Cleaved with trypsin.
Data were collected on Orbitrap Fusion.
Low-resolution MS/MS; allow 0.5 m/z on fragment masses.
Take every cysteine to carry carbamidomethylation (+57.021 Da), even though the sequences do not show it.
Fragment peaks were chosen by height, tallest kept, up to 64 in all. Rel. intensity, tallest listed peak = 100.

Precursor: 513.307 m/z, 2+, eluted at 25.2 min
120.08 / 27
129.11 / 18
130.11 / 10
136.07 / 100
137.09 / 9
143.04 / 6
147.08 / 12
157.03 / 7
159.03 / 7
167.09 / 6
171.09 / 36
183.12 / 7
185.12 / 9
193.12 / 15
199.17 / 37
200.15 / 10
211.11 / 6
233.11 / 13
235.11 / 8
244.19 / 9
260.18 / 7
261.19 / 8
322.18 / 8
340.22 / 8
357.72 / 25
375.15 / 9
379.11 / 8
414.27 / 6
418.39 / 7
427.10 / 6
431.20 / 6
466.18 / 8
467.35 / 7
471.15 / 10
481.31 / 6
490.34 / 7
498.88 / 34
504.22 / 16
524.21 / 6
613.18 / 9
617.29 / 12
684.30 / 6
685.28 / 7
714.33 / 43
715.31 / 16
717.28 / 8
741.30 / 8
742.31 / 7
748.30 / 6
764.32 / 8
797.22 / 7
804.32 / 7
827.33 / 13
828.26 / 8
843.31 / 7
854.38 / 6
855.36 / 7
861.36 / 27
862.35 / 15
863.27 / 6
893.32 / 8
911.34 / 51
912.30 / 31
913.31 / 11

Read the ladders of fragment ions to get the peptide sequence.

From precursor m/z 513.307 and charge 2+, the neutral mass comes to 1024.599 Da.

With water plus a proton (19.018) as the starting point, the y ladder from the C-terminus reads:
y1 147.08: +128.06 = K/Q
y2 244.19: +97.11 = P
y3 375.15: +130.96 = M
y5 617.29: +242.14 = possibly E + L/I, or K/Q + N
y6 714.33: +97.04 = P
y7 827.33: +113.00 = L/I
The whole peptide (MH+) lies 198.28 above the last y ion, matching possibly P + T, or V + V

These singly charged ions give only part of the sequence: <198.28>LP<242.14>MP(K/Q). I and L are not distinguished.

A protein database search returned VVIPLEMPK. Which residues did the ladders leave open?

Gap 198.28 -> VV (198.137)
Gap 242.14 -> LE (242.127)
Peptide mass: 1024.599 Da (calculated).

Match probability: 99%
Peaks accounted for: y1-H2O+ 129.11 | y1+ 147.08 | a2+ 171.09 | b2+ 199.17 | y2+ 244.19 | y6++ 357.72 | y3+ 375.15 | y7++ 414.27 | y5+ 617.29 | y6+ 714.33 | y6+ 13C 715.31 | b7-H2O+ 764.32 | y7+ 827.33 | y7+ 13C 828.26